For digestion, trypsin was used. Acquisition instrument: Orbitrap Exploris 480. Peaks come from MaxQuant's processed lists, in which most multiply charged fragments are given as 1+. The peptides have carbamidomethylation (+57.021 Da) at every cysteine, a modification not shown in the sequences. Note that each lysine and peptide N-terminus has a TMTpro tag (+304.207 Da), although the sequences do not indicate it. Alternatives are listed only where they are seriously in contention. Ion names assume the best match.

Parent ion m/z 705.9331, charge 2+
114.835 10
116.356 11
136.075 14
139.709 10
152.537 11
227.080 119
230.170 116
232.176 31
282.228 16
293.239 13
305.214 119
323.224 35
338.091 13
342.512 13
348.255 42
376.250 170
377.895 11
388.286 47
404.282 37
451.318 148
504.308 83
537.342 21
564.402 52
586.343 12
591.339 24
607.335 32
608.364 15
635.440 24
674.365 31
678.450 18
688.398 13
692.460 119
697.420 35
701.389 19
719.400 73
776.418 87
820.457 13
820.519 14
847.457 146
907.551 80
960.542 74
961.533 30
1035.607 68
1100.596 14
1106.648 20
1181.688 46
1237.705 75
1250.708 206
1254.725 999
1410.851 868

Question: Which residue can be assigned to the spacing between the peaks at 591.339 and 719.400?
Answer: The interval measures 128.061 and matches glutamine (Q), residue mass 128.059.

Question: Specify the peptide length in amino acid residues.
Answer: 8 residues in total.

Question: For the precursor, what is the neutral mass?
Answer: 1409.852 Da, where the mass equals 2 times (m/z − 1.00728).

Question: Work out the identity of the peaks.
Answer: 451.318: y1 +K, 564.402: y2 +L, 635.440: y3 +A, 692.460: y4 +G, 820.519: y5 +Q, 907.551: y6 +S, 1035.607: y7 +Q, 376.250: b1 +A, 504.308: b2 +Q, 591.339: b3 +S, 719.400: b4 +Q, 776.418: b5 +G, 847.457: b6 +A, 960.542: b7 +L, 701.389: b4-H2O, 348.255: a1, 697.420: precursor-NH3^2, 1410.851: precursor, 305.214: cleaved tag

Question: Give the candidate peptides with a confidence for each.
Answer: AQSQGALK
Est. probability: 0.99